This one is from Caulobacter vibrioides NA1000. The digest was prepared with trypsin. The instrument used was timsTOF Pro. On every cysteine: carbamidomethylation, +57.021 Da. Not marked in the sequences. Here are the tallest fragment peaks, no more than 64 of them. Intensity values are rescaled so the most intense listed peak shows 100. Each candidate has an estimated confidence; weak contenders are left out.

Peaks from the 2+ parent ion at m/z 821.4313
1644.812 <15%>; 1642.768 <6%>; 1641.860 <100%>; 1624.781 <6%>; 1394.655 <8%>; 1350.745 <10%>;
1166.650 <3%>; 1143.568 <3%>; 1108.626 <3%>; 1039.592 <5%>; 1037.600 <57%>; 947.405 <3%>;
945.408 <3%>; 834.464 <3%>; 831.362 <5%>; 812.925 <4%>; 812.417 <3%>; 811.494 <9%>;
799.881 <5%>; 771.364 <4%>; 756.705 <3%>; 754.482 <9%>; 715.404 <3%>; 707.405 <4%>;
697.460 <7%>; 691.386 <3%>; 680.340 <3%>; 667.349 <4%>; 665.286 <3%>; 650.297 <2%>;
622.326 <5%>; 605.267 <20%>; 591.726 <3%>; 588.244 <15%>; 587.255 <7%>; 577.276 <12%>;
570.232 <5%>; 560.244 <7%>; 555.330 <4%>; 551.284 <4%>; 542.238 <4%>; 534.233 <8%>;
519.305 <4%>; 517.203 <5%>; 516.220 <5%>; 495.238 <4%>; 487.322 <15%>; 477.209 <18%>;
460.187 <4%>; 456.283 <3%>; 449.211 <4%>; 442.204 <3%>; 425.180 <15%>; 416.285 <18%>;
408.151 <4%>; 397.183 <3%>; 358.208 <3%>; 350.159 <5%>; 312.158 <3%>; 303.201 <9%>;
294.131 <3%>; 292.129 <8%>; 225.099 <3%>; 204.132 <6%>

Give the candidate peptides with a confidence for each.
YQGQGAPEGGPIALVGK
Probability: 99%

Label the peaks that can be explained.
- 1641.860: prec+
- 1037.600: y11+
- 605.267: b6+
- 477.209: b4+
- 416.285: y4+
- 487.322: y5+
- 588.244: b6-NH3+
- 577.276: a6+
- 1350.745: y15+
- 754.482: y8+
- 811.494: y9+
- 303.201: y3+
- 292.129: b2+
- 534.233: b5+
- 587.255: b6-H2O+
- 697.460: y7+
- 204.132: y2+
- 516.220: b5-H2O+
- 517.203: b5-NH3+
- 831.362: b8+
- 519.305: y11++
- 551.284: internal PEGGPI
- 667.349: y15-NH3++
- 460.187: b4-NH3+
- 812.925: prec-NH3++
- 449.211: a4+
- 1108.626: y12+
- 812.417: prec-H2O++
- 945.408: b10+

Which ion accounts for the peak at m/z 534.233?
The ion at m/z 534.233 is b5+, corresponding to the first 5 residues (YQGQG), charge 1+.